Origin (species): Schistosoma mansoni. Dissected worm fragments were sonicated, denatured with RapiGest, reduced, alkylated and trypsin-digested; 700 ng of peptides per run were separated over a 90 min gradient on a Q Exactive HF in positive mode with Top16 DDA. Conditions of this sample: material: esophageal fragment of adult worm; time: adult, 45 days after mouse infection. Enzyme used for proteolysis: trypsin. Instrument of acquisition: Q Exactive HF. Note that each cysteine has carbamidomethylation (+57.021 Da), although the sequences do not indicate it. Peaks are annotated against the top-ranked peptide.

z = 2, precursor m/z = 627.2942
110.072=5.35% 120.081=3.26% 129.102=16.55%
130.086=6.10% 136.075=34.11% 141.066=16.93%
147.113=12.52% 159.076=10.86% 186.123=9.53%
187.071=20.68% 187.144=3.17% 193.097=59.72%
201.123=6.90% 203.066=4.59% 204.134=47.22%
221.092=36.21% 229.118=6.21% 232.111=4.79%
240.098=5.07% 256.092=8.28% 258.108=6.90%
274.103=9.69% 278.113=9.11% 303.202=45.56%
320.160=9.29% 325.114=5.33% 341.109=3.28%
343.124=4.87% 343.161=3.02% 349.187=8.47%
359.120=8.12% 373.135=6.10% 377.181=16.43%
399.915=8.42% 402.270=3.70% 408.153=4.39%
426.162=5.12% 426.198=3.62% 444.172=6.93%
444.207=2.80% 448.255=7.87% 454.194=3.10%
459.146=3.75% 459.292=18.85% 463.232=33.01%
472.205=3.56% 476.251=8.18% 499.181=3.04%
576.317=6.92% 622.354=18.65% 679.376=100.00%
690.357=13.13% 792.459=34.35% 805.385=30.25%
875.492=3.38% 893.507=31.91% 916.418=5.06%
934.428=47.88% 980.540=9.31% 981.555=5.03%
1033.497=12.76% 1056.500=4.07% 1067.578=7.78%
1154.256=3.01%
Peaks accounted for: y1 = 147.113 | y2 = 204.134 | y3 = 303.202 | y4 = 463.232 | y5 = 576.317 | y6 = 690.357 | y7 = 805.385 | y8 = 934.428 | y9 = 1033.497 | b2 = 221.092 | b3 = 320.160 | y1-H2O = 129.102 | y1-NH3 = 130.086 | y2-H2O = 186.123 | y8-H2O = 916.418 | a2 = 193.097 | internal-VE-CO = 201.123 | internal-VE = 229.118 | internal-EDN-H2O = 341.109 | internal-DNI = 343.161 | internal-EDN = 359.120 | internal-EDNI = 472.205 | immonium Y = 136.075
Sequences that fit: {"GYVEDNICVGK": "secure, 99%"}
Chemical formula: C53H84N14O19S
Precursor error: -1.5 ppm
Bond coverage: 9 of 10
Residues the ladder does not order: G1-Y2
Probably co-isolated: ADSSTIGYGVVGK [z=2] - b2 = 187.071 | b3 = 274.103 | y4 = 402.270 | y5 = 459.292 | y6 = 622.354 | y7 = 679.376 | y8 = 792.459 | y9 = 893.507 | y10 = 980.540 | y11 = 1067.578